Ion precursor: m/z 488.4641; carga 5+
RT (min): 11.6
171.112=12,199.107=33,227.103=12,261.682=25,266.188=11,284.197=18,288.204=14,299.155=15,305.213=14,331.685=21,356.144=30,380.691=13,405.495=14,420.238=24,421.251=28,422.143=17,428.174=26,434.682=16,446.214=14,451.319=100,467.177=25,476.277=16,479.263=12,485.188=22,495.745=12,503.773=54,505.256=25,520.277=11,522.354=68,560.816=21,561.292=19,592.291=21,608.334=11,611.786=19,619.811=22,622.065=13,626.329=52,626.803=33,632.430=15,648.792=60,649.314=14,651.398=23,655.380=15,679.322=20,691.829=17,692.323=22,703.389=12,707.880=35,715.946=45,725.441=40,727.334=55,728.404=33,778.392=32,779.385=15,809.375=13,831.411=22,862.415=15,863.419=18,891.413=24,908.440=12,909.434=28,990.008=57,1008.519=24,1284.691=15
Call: [TMTpro]-DGDSVMVLPTIPEEEAK[TMTpro] [0.99]
Monoisotopic mass: 2437.2907 Da
Precursor mass error: -2.7 ppm
Intensity explained: 30%
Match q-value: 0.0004
Protein match: Peroxiredoxin-6 (PRDX6, P30041)
Organism: Homo sapiens
Order not shown by the fragments: G2-D3, V7-I11, P12-E14
Fragment matches:
451.319	y1
522.354	y2
261.682	y2++
651.398	y3
503.773	y6++
420.238	b1
592.291	b3
679.322	b4
778.392	b5
909.434	b6
891.413	b6-H2O
356.144	internal-PEE
485.188	internal-PEEE
305.213	whole tag

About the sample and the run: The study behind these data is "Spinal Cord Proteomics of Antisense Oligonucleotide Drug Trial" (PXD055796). Sample origin: Homo sapiens. Experimental condition: run type: fraction series; material: spinal cord tissue; extract: high-pH reversed-phase peptide fraction; fraction: 58. The proteins underwent trypsin digestion. Acquisition details: instrument Orbitrap Astral, fragmentation HCD.